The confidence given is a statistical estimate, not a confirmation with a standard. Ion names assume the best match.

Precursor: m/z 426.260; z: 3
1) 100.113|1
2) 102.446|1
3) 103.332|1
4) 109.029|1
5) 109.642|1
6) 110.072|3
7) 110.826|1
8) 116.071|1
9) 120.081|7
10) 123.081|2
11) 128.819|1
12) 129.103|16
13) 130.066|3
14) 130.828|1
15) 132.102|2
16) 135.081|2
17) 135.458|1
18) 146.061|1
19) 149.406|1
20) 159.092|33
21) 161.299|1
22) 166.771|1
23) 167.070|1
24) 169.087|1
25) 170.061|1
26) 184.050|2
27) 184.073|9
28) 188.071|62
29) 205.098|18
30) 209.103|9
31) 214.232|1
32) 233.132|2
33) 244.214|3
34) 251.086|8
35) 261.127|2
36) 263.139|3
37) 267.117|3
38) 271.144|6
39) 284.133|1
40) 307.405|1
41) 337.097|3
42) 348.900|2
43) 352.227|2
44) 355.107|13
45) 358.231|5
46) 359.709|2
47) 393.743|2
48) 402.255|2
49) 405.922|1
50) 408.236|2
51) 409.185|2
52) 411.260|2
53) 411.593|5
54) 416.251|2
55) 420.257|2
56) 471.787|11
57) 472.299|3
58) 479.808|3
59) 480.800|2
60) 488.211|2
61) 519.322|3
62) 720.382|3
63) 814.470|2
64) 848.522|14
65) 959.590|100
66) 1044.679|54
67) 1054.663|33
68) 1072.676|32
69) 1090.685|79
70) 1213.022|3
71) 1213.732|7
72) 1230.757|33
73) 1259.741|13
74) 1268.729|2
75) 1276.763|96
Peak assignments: 205.098 = y1 +W, 359.709 = b5(2+), 416.251 = b6(2+) +I, 959.590 = b7 +K, 1072.676 = b8 +L, 814.470 = b6-NH3, 471.787 = b7-NH3(2+), 1054.663 = b8-H2O, 1044.679 = a8, 420.257 = p-H2O(3+), 1276.763 = p, 159.092 = W immonium
Assignment: KRRYNIKLW (prob. 0.99)
Modified residues: none
Formula: C60H97N19O12
Intensity explained: 51%
Backbone bonds with an ion: 4 of 8
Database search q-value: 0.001
Neutral mass: 1275.758 Da

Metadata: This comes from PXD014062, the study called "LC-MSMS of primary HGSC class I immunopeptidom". Sample origin: Homo sapiens. Conditions of this sample: material: ovarian tumor tissue; clinical group: high-grade serous ovarian carcinoma; extract: MHC class I immunoprecipitated peptides (W6/32). The analysis was done without digesting the sample with a protease. Measurements were performed with Q Exactive HF as the instrument.